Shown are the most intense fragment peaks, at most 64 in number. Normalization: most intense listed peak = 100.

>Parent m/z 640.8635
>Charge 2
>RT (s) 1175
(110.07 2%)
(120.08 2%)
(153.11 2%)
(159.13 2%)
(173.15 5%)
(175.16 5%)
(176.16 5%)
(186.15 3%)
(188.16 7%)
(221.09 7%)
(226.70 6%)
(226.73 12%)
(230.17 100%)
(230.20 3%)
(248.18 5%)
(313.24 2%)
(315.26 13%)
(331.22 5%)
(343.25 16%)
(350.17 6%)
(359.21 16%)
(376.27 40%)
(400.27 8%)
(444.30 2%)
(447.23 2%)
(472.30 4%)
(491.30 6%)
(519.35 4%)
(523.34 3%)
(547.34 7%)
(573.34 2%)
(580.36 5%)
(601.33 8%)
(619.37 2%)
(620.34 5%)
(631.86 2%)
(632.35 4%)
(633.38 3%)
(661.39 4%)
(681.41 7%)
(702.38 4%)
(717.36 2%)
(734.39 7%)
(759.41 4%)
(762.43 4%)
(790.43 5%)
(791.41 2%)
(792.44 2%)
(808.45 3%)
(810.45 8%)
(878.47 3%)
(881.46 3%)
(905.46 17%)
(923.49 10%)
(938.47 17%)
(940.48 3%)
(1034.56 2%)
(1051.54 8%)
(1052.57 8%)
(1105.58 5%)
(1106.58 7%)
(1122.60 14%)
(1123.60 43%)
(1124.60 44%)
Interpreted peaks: 376.27 y1 +K(tmt), 491.30 y2 +D, 620.34 y3 +E, 734.39 y4 +N, 881.46 y5 +F, 938.47 y6 +G, 343.25 b1 +(tmt)-L, 400.27 b2 +G, 547.34 b3 +F, 661.39 b4 +N, 790.43 b5 +E, 905.46 b6 +D, 717.36 y4-NH3, 315.26 a1, 519.35 a3, 762.43 a5, 631.86 p-H2O++, 632.35 p-NH3++, 120.08 immonium F, 230.17 whole tag
Best candidate: (tmt)-LGFNEDK(tmt)
Est. probability: 99%
Close rivals: none
Elemental formula: C52[13C]8H95N11[15N]2O17
Calculated mass: 1279.7178 Da
Mass error: -4.2 ppm
Explained intensity: 47%
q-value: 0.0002
Precursor neutral mass: 1279.712 Da

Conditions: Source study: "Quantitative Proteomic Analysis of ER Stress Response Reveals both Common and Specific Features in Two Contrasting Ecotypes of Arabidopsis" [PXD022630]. Source species: Arabidopsis thaliana. Sample conditions: material: whole seedlings. Peptides were generated by digestion with trypsin. MS/MS on Q Exactive, fragmentation by HCD.